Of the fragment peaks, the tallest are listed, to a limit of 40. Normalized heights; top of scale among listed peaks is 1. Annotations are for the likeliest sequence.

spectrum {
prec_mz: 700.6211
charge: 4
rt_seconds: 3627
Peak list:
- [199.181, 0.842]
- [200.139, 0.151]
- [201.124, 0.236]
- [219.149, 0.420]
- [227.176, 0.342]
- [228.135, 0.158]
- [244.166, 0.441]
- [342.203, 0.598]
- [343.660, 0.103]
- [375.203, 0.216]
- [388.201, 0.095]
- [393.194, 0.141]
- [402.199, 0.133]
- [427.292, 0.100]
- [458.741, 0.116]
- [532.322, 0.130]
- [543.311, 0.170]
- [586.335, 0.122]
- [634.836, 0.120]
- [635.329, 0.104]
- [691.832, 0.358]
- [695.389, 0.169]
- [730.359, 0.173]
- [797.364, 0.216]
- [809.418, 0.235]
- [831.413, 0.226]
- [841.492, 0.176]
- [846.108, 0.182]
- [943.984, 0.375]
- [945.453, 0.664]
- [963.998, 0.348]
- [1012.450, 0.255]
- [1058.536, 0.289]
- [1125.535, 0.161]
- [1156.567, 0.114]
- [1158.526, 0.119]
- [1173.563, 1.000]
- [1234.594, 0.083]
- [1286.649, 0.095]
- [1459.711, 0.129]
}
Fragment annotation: 532.322 is y4, 695.389 is y5, 1234.594 is y9, 1459.711 is y11, 730.359 is y11++, 963.998 is y15++, 375.203 is b3, 219.149 is a2
Proposed peptide: FVQLEGAKPLEKPQWESHYLFPR
Chance of being right: 90%
Other contenders: none
Mods: none
Calculated mass: 2798.4544 Da
Backbone bonds with an ion: 6 of 22
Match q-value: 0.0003
Organism: Mus musculus
Residues the ladder does not order: F1-Q3, L4-K8, P9-K12, P13-Q14, W15-H18, L20-R23

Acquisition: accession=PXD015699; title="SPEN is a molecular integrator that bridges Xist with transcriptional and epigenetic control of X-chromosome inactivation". The specimen is from Mus musculus. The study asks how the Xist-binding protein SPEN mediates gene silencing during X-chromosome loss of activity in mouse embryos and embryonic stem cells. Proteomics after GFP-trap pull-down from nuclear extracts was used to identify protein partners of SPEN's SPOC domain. Conditions of this sample: material: nuclear extract; extract: GFP-trap immunoprecipitate. The digesting enzyme was trypsin. Precursors were fragmented using HCD; instrument: Q Exactive HF-X.